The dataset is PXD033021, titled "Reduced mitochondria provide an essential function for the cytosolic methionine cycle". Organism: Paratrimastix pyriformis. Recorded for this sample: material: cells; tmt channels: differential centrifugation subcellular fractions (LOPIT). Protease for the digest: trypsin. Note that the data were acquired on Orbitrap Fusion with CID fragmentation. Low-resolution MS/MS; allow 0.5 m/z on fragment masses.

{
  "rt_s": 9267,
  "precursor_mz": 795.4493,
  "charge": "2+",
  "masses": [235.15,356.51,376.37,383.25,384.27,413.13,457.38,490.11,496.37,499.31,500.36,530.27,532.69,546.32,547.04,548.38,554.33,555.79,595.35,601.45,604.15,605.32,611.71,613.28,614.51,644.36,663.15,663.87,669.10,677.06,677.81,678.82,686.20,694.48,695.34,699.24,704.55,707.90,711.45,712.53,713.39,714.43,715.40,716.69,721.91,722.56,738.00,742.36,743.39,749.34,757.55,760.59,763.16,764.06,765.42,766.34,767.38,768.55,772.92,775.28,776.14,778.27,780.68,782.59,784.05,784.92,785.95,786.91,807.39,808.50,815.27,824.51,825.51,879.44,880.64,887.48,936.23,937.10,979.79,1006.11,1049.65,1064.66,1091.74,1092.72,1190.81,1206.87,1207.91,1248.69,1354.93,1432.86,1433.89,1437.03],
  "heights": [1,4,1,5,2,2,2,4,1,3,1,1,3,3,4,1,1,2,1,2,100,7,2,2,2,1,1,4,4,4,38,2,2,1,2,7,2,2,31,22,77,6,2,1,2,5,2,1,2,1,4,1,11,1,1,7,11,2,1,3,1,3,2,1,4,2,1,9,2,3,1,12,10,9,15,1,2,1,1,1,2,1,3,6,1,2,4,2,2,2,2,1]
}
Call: [TMT6plex]-LRPDLPGLDFAF (prob. 99%)
Mods: a TMT 6/10/11-plex tag on the N-terminus
Theoretical neutral mass: 1588.8816 Da
Precursor error: +1.5 ppm
Precursor neutral mass: 1588.884 Da
Peptide ends: one end was not made by the enzyme
Annotated peaks:
- 604.15: b9++
- 677.81: b10++
- 711.45: b4
- 713.39: b11++
- 766.34: y7
- 807.39: b5-NH3
- 824.51: b5
- 879.44: y8
- 1091.74: b8
- 1206.87: b9